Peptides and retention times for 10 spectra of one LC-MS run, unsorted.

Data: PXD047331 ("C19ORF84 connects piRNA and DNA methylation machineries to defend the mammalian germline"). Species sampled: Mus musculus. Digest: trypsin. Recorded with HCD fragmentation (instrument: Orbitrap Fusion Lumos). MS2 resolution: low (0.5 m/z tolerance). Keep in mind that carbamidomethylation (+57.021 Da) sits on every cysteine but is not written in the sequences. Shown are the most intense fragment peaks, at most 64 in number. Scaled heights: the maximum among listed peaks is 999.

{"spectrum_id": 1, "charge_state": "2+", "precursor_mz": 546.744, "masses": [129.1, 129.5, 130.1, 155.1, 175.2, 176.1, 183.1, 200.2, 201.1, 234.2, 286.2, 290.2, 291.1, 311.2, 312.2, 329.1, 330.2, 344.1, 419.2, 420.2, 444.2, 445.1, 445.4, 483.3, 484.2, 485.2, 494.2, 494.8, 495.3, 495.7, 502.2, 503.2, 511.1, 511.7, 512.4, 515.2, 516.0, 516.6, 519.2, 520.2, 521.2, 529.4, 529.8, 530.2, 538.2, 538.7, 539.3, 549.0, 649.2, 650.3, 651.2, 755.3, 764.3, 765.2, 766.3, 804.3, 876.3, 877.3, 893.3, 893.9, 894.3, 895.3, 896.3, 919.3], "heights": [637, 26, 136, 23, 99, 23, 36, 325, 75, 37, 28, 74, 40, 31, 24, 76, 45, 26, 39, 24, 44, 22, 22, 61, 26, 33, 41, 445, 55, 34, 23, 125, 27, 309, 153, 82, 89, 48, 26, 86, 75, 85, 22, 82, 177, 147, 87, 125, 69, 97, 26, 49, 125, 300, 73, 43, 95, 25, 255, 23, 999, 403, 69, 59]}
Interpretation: AKEDETEDR
Reliability: 99%
Ions assigned:
mz,ion
175.2,y1
183.1,b2-NH3
200.2,b2
290.2,y2
311.2,b3-H2O
329.1,b3
419.2,y3
444.2,b4
503.2,y4-NH3
511.7,y8 2+
520.2,y4
538.7,p-NH3 2+
649.2,y5
764.3,y6
876.3,y7-NH3
877.3,y7-NH3 isotope
893.3,y7
Eluted at 29.6 min

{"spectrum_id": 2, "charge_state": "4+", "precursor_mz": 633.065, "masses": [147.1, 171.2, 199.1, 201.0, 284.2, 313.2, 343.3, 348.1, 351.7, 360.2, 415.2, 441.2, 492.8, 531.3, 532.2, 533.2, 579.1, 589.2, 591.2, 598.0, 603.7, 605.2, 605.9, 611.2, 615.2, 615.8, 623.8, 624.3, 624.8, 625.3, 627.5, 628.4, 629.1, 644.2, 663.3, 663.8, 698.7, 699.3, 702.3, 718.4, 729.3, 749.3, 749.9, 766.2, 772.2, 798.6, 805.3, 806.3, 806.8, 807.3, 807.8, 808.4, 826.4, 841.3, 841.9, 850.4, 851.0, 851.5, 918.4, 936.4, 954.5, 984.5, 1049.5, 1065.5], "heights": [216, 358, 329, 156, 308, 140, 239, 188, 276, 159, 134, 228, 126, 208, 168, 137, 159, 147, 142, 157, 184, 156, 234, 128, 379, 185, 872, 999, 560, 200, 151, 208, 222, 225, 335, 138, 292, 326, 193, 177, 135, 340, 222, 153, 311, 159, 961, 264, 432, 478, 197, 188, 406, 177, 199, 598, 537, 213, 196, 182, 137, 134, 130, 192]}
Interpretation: VVNM(ox)NQQSDTADLLGGFKPVDHK
Reliability: 99%
Ions assigned:
mz,ion
147.1,y1
171.2,a2
199.1,b2
284.2,y2
313.2,b3
492.8,y9 2+
605.9,y11 2+
663.3,y12 2+
699.3,y13 2+
702.3,b6
749.3,y14 2+
807.3,y15 2+
850.4,y16 2+
984.5,y9
Eluted at 91.7 min

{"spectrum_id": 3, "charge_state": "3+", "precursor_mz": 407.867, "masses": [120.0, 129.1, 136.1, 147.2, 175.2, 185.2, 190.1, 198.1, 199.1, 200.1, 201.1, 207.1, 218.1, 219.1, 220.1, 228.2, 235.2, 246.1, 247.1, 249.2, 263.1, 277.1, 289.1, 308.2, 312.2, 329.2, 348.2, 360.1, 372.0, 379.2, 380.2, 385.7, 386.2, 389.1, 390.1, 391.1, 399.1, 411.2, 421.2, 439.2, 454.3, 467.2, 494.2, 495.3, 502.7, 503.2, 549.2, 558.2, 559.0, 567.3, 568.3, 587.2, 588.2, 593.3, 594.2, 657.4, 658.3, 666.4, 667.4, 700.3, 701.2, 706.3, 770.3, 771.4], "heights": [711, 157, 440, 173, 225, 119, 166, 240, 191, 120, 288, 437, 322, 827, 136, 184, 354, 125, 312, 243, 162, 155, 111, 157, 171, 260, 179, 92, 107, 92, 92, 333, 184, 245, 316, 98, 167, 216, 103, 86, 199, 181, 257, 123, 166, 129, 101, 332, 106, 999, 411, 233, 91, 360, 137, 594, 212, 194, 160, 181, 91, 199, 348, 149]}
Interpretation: GCAYIVM(ox)VHR
Reliability: 99%
Ions assigned:
mz,ion
136.1,immonium Y
175.2,y1
190.1,a2
218.1,b2
289.1,b3
312.2,y2
329.2,y5 2+
385.7,y6 2+
411.2,y3
467.2,y7 2+
502.7,y8 2+
558.2,y4
559.0,y4 isotope
657.4,y5
658.3,y5 isotope
770.3,y6
771.4,y6 isotope
Eluted at 64.3 min

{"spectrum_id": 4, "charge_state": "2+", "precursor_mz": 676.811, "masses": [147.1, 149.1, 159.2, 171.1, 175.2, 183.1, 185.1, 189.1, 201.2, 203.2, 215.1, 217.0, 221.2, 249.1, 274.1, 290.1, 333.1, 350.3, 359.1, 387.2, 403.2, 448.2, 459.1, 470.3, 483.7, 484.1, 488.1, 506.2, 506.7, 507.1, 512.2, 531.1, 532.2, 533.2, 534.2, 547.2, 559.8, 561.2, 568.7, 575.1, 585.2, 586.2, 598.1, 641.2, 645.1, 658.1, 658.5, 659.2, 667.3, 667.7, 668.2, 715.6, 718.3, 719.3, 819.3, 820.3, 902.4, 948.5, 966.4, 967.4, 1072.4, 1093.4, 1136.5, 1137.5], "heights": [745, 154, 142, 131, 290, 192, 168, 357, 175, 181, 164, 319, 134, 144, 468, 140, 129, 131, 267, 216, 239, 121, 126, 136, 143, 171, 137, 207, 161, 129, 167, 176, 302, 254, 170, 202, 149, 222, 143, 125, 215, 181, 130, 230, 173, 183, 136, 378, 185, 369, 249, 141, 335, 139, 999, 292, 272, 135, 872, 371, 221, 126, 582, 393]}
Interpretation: SEGLM(ox)TWELDR
Reliability: 99%
Ions assigned:
mz,ion
159.2,immonium W
175.2,y1
189.1,a2
217.0,b2
274.1,b3
290.1,y2
359.1,a4
387.2,b4
403.2,y3
483.7,y7 2+
506.2,a5
532.2,y4
568.7,y9 2+
667.7,p-H2O 2+
718.3,y5
719.3,y5 isotope
819.3,y6
820.3,y6 isotope
966.4,y7
967.4,y7 isotope
1136.5,y9
1137.5,y9 isotope
Eluted at 98.9 min

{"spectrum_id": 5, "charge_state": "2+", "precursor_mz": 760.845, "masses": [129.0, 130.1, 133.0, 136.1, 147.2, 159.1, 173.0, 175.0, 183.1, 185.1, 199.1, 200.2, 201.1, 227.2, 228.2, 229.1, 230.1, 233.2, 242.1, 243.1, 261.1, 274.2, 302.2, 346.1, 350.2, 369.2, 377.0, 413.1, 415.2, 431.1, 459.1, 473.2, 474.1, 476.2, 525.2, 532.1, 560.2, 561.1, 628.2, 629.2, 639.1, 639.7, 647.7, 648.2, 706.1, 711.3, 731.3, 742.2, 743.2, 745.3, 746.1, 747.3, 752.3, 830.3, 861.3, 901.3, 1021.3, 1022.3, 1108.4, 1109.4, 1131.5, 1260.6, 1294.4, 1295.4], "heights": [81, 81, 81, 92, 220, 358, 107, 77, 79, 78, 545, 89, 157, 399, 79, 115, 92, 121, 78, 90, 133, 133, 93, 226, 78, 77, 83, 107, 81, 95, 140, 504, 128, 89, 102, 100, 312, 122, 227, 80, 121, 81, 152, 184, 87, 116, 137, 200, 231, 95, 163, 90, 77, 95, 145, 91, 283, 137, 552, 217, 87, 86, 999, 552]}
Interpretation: IIWSCDWSPDNK
Reliability: 99%
Ions assigned:
mz,ion
129.0,y1-H2O
147.2,y1
159.1,immonium W
199.1,a2
227.2,b2
243.1,y2-H2O
261.1,y2
413.1,b3
431.1,y7 2+
473.2,y4
474.1,y4 isotope
560.2,y5
561.1,y5 isotope
647.7,y10 2+
861.3,y7
1021.3,y8
1022.3,y8 isotope
1108.4,y9
1109.4,y9 isotope
1260.6,b10
1294.4,y10
1295.4,y10 isotope
Eluted at 110.4 min

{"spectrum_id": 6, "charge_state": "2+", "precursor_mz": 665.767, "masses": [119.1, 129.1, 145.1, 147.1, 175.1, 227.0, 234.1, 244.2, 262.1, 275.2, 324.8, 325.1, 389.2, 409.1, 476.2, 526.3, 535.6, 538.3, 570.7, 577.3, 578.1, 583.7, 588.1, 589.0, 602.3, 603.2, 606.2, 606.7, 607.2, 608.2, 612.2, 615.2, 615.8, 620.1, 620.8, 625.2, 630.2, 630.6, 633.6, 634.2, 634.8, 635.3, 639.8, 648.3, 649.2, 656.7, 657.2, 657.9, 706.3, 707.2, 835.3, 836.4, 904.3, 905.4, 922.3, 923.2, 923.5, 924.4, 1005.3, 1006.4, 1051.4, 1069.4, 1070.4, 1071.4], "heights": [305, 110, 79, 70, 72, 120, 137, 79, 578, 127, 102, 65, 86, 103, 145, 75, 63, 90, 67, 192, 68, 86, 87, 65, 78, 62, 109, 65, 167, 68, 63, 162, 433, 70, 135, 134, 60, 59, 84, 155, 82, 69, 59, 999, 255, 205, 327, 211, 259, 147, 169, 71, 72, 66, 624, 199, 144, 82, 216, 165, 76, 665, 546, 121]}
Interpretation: TCM(ox)SEETSNQK
Reliability: 99%
Ions assigned:
mz,ion
129.1,y1-H2O
147.1,y1
234.1,a2
244.2,b2-H2O
262.1,b2
275.2,y2
389.2,y3
409.1,b3
476.2,y4
526.3,y9-H2O 2+
577.3,y5
578.1,y5 isotope
607.2,b5-H2O
608.2,b5-H2O isotope
615.2,y10 2+
625.2,b5
657.2,p-H2O 2+
706.3,y6
707.2,y6 isotope
835.3,y7
836.4,y7 isotope
904.3,y8-H2O
922.3,y8
923.2,y8 isotope
1051.4,y9-H2O
1069.4,y9
1070.4,y9 isotope
Eluted at 30.2 min

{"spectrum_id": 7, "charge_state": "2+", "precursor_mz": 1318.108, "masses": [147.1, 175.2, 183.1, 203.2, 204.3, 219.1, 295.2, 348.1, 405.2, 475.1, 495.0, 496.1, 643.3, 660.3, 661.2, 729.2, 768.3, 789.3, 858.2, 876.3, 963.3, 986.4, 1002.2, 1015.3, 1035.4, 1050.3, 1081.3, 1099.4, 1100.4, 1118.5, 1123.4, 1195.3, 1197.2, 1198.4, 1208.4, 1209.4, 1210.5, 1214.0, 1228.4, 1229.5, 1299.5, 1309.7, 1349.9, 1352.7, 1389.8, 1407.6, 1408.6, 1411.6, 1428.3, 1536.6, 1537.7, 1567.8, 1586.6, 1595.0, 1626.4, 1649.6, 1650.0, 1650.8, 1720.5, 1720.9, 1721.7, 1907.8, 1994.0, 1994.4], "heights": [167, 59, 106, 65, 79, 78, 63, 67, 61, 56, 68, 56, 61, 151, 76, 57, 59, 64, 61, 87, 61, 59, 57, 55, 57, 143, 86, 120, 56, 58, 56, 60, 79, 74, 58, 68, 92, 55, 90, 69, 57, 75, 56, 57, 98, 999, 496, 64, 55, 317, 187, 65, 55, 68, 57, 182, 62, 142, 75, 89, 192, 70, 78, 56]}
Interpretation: M(ox)AEFFSWALEPIFSSSEPTSEAR
Reliability: 99%
Ions assigned:
mz,ion
175.2,y1
219.1,b2
348.1,b3
495.0,b4
643.3,y6-NH3
660.3,y6
661.2,y6 isotope
729.2,b6
789.3,y7
858.2,y8-H2O
876.3,y8
963.3,y9
986.4,b8
1050.3,y10
1081.3,b9-H2O
1099.4,b9
1100.4,b9 isotope
1210.5,b10-H2O
1228.4,b10
1229.5,b10 isotope
1407.6,y13
1408.6,y13 isotope
1536.6,y14
1537.7,y14 isotope
1567.8,b13-H2O
1649.6,y15
1720.9,y16
1994.0,y18
Eluted at 161.1 min

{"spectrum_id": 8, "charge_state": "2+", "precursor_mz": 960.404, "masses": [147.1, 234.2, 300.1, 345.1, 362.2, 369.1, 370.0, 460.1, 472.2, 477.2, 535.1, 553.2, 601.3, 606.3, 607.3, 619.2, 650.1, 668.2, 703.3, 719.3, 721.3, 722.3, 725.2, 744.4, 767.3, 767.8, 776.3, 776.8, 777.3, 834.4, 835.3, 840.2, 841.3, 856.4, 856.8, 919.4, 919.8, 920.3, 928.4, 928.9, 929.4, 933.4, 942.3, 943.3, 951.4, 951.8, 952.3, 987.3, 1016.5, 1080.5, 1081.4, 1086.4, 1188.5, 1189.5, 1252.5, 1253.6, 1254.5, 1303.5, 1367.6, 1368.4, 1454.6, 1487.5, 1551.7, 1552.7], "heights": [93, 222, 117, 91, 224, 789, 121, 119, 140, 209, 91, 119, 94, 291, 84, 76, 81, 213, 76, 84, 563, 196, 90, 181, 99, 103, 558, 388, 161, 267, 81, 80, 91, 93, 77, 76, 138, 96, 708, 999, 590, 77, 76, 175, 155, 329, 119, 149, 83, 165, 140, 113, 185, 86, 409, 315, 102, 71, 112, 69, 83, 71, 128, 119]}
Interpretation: (pyro)-QPCPSDGDM(ox)VIDEDKSK
Reliability: 99%
Ions assigned:
mz,ion
147.1,y1
234.2,y2
362.2,y3
369.1,b3
370.0,b3 isotope
460.1,y4-NH3
477.2,y4
535.1,b5-H2O
553.2,b5
606.3,y5
607.3,y5 isotope
650.1,b6-H2O
668.2,b6
703.3,y6-H2O
721.3,y6
722.3,y6 isotope
725.2,b7
767.3,y14-H2O 2+
776.3,y14 2+
834.4,y7
835.3,y7 isotope
840.2,b8
856.4,y15 2+
933.4,y8
951.4,p-H2O 2+
987.3,b9
1080.5,y9
1081.4,y9 isotope
1086.4,b10
1252.5,y11
1253.6,y11 isotope
1367.6,y12
1368.4,y12 isotope
1454.6,y13
1551.7,y14
1552.7,y14 isotope
Eluted at 82.4 min

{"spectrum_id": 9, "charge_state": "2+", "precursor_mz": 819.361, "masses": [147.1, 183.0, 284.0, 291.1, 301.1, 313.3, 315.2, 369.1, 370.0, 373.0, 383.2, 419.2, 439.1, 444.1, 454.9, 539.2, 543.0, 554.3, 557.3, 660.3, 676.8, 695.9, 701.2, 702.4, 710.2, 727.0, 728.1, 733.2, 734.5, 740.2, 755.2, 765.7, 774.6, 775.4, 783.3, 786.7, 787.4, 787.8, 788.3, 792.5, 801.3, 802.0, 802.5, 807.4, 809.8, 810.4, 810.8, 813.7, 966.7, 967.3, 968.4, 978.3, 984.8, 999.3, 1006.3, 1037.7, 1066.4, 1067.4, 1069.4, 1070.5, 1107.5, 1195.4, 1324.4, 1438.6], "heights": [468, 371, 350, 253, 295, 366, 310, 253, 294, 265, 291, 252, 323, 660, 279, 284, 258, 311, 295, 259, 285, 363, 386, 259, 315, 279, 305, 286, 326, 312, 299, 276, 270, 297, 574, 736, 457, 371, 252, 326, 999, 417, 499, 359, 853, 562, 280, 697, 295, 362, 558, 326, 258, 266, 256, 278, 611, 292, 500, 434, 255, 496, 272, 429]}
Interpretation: AQDQEVCFTEEGPK
Reliability: 99%
Ions assigned:
mz,ion
147.1,y1
183.0,b2-NH3
301.1,y3
315.2,b3
554.3,b5-H2O
660.3,y6
807.4,y7
810.4,p-H2O 2+
967.3,y8
978.3,b8
1066.4,y9
1067.4,y9 isotope
1195.4,y10
1438.6,y12
Eluted at 80.4 min

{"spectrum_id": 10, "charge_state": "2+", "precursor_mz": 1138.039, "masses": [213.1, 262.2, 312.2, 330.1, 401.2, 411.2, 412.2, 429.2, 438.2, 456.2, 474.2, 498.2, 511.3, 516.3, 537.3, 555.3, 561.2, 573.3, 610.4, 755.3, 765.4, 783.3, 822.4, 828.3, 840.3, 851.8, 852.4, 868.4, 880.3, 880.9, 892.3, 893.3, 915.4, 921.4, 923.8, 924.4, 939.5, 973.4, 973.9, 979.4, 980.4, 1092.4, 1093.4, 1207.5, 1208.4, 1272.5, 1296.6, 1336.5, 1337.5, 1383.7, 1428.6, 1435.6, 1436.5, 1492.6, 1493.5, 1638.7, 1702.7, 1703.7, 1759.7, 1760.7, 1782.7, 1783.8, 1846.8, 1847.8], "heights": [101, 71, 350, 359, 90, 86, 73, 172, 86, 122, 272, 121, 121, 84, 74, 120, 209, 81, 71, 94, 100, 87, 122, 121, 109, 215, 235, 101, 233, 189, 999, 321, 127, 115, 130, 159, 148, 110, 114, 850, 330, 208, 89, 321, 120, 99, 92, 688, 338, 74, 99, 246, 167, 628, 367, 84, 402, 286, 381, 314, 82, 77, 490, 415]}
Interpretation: ETVVSGPLGVEDISPSM(ox)SPDDK
Reliability: 99%
Ions assigned:
mz,ion
213.1,b2-H2O
262.2,y2
312.2,b3-H2O
330.1,b3
401.2,a4
411.2,b4-H2O
429.2,b4
456.2,y4-H2O
474.2,y4
498.2,b5-H2O
516.3,b5
555.3,b6-H2O
561.2,y5
573.3,b6
755.3,a8
765.4,b8-H2O
783.3,b8
822.4,b9-H2O
840.3,b9
852.4,y16 2+
880.3,y17 2+
892.3,y8
893.3,y8 isotope
921.4,b10-H2O
924.4,y18 2+
939.5,b10
973.9,y19 2+
979.4,y9
980.4,y9 isotope
1092.4,y10
1093.4,y10 isotope
1207.5,y11
1208.4,y11 isotope
1296.6,b13
1336.5,y12
1337.5,y12 isotope
1383.7,b14
1435.6,y13
1436.5,y13 isotope
1492.6,y14
1493.5,y14 isotope
1702.7,y16
1703.7,y16 isotope
1759.7,y17
1760.7,y17 isotope
1846.8,y18
1847.8,y18 isotope
Eluted at 114.0 min